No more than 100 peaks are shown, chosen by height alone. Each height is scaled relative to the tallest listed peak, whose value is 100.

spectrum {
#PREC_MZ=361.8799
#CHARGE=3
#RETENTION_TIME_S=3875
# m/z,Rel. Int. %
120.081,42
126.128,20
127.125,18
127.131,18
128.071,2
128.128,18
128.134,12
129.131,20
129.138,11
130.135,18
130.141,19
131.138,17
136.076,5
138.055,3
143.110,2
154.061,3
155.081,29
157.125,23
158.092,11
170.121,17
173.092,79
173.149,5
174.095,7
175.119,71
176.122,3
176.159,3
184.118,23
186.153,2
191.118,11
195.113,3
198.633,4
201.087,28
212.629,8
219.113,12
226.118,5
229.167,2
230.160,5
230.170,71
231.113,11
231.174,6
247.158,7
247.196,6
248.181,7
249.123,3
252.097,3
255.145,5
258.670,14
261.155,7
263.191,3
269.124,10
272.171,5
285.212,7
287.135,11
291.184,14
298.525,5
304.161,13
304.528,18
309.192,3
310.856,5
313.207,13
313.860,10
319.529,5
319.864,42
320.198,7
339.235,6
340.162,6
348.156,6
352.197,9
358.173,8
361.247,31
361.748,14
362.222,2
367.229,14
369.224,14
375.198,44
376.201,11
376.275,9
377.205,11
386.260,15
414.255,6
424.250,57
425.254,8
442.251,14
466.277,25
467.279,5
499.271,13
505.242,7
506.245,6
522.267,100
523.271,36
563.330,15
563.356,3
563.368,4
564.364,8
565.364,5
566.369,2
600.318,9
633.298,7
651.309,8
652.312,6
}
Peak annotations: 126.13 tag reporter, 127.13 tag reporter, 127.13 tag reporter, 128.13 tag reporter, 128.13 tag reporter, 129.13 tag reporter, 129.14 tag reporter, 130.14 tag reporter, 130.14 tag reporter, 131.14 tag reporter, 158.09 y1-NH3, 175.12 y1, 176.12 y1 iso1, 184.12 b1^2, 212.63 b2^2, 230.17 intact tag, 231.17 intact tag iso1, 255.15 y2-NH3, 261.16 b3^2, 272.17 y2, 339.24 a1, 352.20 y3-NH3, 367.23 b1, 369.22 y3, 424.25 b2, 425.25 b2 iso1, 466.28 y4, 467.28 y4 iso1, 563.33 y5
What it could be:
#1 [+229.1629]-HGPPPPPR, probability 99%
Modified residues: a TMT 6/10/11-plex tag on the N-terminus; Formula: C47[13C]4H79N14[15N]O11; Matched intensity: 37%; Cleavages seen: 7 of 7; Protein match: RNA binding motif protein, X-linked-like-1 (RBMXL1, Q96E39); Protein positions: 94-101; Protein's organism: Homo sapiens; Precursor neutral mass: 1082.618 Da

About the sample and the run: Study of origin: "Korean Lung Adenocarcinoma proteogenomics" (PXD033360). The specimen is from Homo sapiens. Conditions of this sample: material: lung tissue; clinical group: never-smoker lung adenocarcinoma without EGFR or ALK alteration; extract: tryptic peptides, high-pH reversed-phase fraction, global proteome; fraction: 24. The protein sample was treated with trypsin for digestion. Acquired on Q Exactive with HCD.